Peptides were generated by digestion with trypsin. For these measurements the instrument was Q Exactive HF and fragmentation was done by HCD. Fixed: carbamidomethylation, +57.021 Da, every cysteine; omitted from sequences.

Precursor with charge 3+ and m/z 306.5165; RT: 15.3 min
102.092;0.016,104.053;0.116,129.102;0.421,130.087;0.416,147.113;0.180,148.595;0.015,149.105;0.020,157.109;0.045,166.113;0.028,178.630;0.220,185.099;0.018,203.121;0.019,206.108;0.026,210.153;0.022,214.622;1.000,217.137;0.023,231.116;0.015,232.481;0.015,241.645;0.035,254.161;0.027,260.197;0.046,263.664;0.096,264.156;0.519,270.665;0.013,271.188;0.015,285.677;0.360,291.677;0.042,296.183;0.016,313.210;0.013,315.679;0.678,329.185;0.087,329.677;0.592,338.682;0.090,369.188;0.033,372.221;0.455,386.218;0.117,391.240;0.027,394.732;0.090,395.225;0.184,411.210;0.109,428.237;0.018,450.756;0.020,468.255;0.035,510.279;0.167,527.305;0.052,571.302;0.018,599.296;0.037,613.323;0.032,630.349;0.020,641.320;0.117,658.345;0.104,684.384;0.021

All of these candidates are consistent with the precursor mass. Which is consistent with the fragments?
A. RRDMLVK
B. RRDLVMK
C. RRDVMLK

Answer: C
In terms of matched b and y ions, the counts are 6 for A, 6 for B and 12 for C.

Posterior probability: 0.99
Fragment annotation:
104.053 → Imm-M
129.102 → y1-H2O+
130.087 → y1-NH3+
147.113 → y1+
148.595 → b2-NH3++
157.109 → b2++
203.121 → int(VM-CO)
206.108 → b3-NH3++
214.622 → b3++
231.116 → int(VM)
260.197 → y2+
264.156 → b4++
296.183 → b2-NH3+
313.210 → b2+
329.677 → b5++
386.218 → b6++
391.240 → y3+
411.210 → b3-NH3+
428.237 → b3+
510.279 → b4-NH3+
527.305 → b4+
630.349 → a5+
641.320 → b5-NH3+
658.345 → b5+